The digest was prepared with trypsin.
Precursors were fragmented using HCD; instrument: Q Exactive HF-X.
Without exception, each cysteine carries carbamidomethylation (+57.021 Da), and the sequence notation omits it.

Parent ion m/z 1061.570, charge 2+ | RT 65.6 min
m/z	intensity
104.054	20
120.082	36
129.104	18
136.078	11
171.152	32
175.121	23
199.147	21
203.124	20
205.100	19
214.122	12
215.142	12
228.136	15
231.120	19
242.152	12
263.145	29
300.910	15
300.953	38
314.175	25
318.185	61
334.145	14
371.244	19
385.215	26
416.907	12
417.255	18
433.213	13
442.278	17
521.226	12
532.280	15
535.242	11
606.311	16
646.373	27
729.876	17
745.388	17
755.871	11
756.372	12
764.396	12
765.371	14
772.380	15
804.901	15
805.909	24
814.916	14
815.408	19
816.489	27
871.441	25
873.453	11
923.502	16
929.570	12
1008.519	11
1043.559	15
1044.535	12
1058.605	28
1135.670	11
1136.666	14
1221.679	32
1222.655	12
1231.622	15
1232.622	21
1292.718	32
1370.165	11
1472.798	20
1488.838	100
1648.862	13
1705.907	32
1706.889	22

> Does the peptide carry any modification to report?
Modifications to report: none.

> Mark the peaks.
y1 (175.121) | y3 (371.244) | y4 (442.278) | y6 (646.373) | y8 (816.489) | y9 (929.570) | y10 (1058.605) | y11 (1221.679) | y12 (1292.718) | y14 (1488.838) | y15 (1648.862) | y16 (1705.907) | b2 (205.100) | b3 (318.185) | b4 (417.255) | int GIG (228.136) | imm F (120.082) | imm Y (136.078)

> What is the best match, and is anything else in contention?
GFIVGCPVAYELGIGFAPVR
Probability: 0.90

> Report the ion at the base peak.
For m/z 1488.838, the assignment is y14: the last 14 residues (PVAYELGIGFAPVR), charge 1+.

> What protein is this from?
Adenine phosphoribosyltransferase (apt, A0AAW9JNY2, Carnobacterium maltaromaticum), residues 59 to 78.